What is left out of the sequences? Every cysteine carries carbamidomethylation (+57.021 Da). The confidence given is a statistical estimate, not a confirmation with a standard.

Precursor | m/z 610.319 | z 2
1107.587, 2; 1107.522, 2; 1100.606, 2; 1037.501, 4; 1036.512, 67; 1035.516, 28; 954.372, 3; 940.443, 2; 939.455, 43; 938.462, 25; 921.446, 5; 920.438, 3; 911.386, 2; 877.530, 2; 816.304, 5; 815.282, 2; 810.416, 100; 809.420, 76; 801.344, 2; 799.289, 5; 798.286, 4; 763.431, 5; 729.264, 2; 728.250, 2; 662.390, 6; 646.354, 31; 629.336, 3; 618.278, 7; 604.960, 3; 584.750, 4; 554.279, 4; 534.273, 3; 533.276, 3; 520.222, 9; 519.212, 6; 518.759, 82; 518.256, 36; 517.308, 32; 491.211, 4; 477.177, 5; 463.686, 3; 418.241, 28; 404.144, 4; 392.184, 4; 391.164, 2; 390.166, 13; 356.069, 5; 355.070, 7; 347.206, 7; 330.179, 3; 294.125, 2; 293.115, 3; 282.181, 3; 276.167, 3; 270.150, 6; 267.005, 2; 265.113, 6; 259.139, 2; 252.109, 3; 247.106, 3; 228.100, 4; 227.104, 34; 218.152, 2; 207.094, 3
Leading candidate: LAPEYEVAATR
Est. probability: 0.99
Modifications: none; Elemental formula: C54H86N14O18; Calculated mass: 1218.6245 Da; Matched intensity: 40%; Cleavages seen: 8 of 10; Measured neutral mass: 1218.623 Da; Residues the ladder does not order: L1-A2, T10-R11
Peak identities:
1107.587, 2 = none; 1107.522, 2 = none; 1100.606, 2 = none; 1037.501, 4 = none; 1036.512, 67 = none; 1035.516, 28 = y9+; 954.372, 3 = none; 940.443, 2 = none; 939.455, 43 = none; 938.462, 25 = y8+; 921.446, 5 = y8-NH3+; 920.438, 3 = y8-H2O+; 911.386, 2 = none; 877.530, 2 = none; 816.304, 5 = none; 815.282, 2 = none; 810.416, 100 = none; 809.420, 76 = y7+; 801.344, 2 = none; 799.289, 5 = none; 798.286, 4 = none; 763.431, 5 = none; 729.264, 2 = none; 728.250, 2 = none; 662.390, 6 = none; 646.354, 31 = y6+; 629.336, 3 = y6-NH3+; 618.278, 7 = int. PEYEV; 604.960, 3 = none; 584.750, 4 = none; 554.279, 4 = none; 534.273, 3 = none; 533.276, 3 = none; 520.222, 9 = none; 519.212, 6 = int. PEYE; 518.759, 82 = none; 518.256, 36 = y9++; 517.308, 32 = y5+; 491.211, 4 = none; 477.177, 5 = none; 463.686, 3 = none; 418.241, 28 = y4+; 404.144, 4 = none; 392.184, 4 = int. YEV; 391.164, 2 = none; 390.166, 13 = int. PEY; 356.069, 5 = none; 355.070, 7 = none; 347.206, 7 = y3+; 330.179, 3 = y3-NH3+; 294.125, 2 = none; 293.115, 3 = none; 282.181, 3 = b3+; 276.167, 3 = y2+; 270.150, 6 = none; 267.005, 2 = none; 265.113, 6 = none; 259.139, 2 = y2-NH3+; 252.109, 3 = none; 247.106, 3 = none; 228.100, 4 = none; 227.104, 34 = none; 218.152, 2 = none; 207.094, 3 = none

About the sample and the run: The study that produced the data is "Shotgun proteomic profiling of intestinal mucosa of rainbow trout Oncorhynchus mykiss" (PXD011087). The origin of the sample is Oncorhynchus mykiss. Posterior intestinal mucosa scraped, pooled from 3 fish, lysed in urea/thiourea/CHAPS buffer, FASP digestion with trypsin/Lys-C, iRT peptides spiked; microflow C18 LC on TripleTOF 5600+, information-dependent acquisition (Top-40) for library, SWATH for quantification. Recorded for this sample: material: posterior intestinal mucosa; treatment: Yersinia ruckeri biotype 1 (CSF007-82) bath exposure; time: 3 days post exposure; extract: FASP tryptic digest. Proteins were proteolysed with trypsin. For these measurements the instrument was TripleTOF 5600.